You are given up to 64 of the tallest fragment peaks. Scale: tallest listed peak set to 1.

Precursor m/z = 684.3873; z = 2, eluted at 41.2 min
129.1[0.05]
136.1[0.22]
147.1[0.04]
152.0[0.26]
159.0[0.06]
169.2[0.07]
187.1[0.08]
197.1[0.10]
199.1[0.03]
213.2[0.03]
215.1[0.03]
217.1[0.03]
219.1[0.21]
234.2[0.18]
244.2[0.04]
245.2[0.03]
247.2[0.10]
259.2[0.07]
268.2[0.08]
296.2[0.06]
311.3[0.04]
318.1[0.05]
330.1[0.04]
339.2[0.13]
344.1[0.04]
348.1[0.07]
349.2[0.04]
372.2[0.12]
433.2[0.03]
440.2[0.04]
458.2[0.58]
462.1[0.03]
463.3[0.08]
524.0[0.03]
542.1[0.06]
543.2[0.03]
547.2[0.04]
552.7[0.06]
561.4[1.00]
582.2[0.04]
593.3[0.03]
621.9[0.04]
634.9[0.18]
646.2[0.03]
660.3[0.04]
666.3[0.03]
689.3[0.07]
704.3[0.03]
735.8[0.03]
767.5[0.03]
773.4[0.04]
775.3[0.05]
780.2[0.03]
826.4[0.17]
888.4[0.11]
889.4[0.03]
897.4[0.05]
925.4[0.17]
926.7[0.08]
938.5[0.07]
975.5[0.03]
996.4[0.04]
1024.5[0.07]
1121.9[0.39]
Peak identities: [(147.1, "y1"), (234.2, "y2"), (462.1, "y4"), (689.3, "y6"), (826.4, "y7"), (925.4, "y8"), (463.3, "y8(2+)"), (1024.5, "y9"), (1121.9, "y10"), (561.4, "y10(2+)"), (634.9, "y11(2+)"), (247.2, "b2"), (344.1, "b3"), (129.1, "y1-H2O"), (217.1, "y2-NH3"), (775.3, "b7-H2O"), (888.4, "b8-H2O"), (219.1, "a2")]
Peptide call: VFPVVHNLLDSK, high, 99%
Formula: C64H102N16O17; Error: -0.6 ppm; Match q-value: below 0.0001; Source protein: Neurofibromin (NF1, P21359); Protein positions: 2653-2664

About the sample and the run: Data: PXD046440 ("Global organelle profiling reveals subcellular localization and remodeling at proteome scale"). Organisms in this study: Homo sapiens and Human coronavirus OC43. The study maps the subcellular location of human proteins by immuno-capture of organelles and subcellular structures from HEK293 cells carrying CRISPR-introduced endogenous tags, followed by mass spectrometry. It also profiles how protein localization changes after infection with coronavirus OC43. A centrifugation-based nuclear/organelle/cytosol fractionation complements the immunoprecipitations. The sample: strain: HEK293; material: cells. The sample was digested using trypsin. Instrument used: Orbitrap Fusion Lumos. Fragmentation used: HCD. Expect fragment mass errors of up to 0.5 m/z.